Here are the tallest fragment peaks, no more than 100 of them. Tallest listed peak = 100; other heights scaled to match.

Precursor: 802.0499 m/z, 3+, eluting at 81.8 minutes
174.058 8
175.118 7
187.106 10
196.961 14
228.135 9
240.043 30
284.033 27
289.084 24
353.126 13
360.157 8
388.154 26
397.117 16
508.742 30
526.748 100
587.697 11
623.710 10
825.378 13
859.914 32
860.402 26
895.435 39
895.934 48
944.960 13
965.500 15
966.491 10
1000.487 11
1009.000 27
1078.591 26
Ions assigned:
175.118 y1
825.378 y7
859.914 y14^2+
895.435 y15^2+
944.960 y16^2+
1009.000 y17^2+
174.058 b1
289.084 b2
388.154 b3
1000.487 y17-NH3^2+
360.157 a3
895.934 y15^2+ 13C
Best candidate: [+42.0106]-MDVQVAPLRPWEDFFPGSDR
Conf.: 90%
Chemical formula: C109H158N28O32S
Theoretical neutral mass: 2403.1318 Da
Error: -1.6 ppm
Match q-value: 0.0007
Species: Xenopus laevis
Precursor neutral mass: 2403.128 Da
Residues whose order the peaks leave open: P7-D13, F14-D19

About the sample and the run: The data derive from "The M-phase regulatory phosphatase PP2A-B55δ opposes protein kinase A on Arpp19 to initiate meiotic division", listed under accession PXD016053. The analysed material came from Xenopus laevis. Proteolysis: trypsin. Acquired on Q Exactive Plus.